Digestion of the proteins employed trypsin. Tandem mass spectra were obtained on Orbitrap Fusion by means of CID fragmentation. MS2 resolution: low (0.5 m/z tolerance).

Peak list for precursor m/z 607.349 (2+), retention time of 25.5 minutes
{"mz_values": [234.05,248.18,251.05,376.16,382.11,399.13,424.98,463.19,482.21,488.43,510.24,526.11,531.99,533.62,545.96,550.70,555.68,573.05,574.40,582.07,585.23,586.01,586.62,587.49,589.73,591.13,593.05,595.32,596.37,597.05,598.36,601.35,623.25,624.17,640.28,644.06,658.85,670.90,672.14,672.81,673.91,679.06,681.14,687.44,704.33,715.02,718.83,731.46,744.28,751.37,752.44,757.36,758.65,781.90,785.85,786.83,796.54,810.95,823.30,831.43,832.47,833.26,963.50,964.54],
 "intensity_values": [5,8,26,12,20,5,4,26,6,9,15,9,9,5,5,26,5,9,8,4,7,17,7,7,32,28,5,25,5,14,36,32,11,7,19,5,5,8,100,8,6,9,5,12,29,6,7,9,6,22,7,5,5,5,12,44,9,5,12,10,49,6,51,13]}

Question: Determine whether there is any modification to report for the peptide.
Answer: Yes, it has a TMT 6/10/11-plex tag on K8.

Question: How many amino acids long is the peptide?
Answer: Peptide length = 8 residues.

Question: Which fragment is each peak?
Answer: b2-NH3 at 234.05 | b2 at 251.05 | y1 at 376.16 | b3 at 382.11 | y2 at 463.19 | b4 at 510.24 | y7++ at 550.70 | p-H2O++ at 598.36 | b5 at 623.25 | y4 at 704.33 | b6 at 751.37 | b6 13C at 752.44 | y5 at 832.47 | y6 at 963.50 | y6 13C at 964.54

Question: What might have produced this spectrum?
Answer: LHMQLQSK(+229.16) (99%)

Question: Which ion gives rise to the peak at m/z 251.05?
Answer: The signal at m/z 251.05 corresponds to b2, namely the first 2 residues (LH), charge 1+.

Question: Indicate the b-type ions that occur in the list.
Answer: b2, b3, b4, b5 and b6.

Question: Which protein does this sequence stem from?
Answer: Beta-soluble NSF attachment protein (NAPB, Q9H115), residues 71 to 78.